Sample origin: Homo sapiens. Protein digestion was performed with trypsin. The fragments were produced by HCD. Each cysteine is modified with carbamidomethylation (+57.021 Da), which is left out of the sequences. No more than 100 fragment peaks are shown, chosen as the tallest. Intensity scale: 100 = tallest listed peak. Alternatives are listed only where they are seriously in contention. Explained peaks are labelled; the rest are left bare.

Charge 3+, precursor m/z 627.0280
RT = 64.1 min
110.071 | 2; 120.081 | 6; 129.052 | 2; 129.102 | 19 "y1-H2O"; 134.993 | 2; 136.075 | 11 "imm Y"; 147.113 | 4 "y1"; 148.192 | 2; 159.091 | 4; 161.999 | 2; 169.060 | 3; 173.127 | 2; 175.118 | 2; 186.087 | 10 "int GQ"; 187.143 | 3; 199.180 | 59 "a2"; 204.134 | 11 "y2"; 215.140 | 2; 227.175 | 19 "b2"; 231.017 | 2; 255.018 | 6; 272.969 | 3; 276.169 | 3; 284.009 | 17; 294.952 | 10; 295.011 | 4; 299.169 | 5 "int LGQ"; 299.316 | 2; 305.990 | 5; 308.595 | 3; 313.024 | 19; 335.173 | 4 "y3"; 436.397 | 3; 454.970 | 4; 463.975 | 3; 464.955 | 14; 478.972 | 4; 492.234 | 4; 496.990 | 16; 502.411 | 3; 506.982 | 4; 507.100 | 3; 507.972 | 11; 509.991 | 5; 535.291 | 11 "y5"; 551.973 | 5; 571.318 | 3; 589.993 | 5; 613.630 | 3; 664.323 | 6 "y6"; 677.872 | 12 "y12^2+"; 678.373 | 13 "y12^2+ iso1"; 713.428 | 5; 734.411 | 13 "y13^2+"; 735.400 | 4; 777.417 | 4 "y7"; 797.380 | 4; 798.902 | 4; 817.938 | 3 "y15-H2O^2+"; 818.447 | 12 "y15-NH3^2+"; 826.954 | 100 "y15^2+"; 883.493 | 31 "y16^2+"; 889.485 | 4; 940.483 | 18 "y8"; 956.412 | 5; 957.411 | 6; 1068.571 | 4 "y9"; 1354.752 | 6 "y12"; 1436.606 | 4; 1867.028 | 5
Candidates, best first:
1) LLGQLSAKKYLESLMGK, probability 0.99
Mods: none | Molecular formula: C85H147N21O24S | Theoretical neutral mass: 1878.0649 Da | Mass error: -1.4 ppm | Explained intensity: 61% | Bond coverage: 12 of 16 | Precursor neutral mass: 1878.062 Da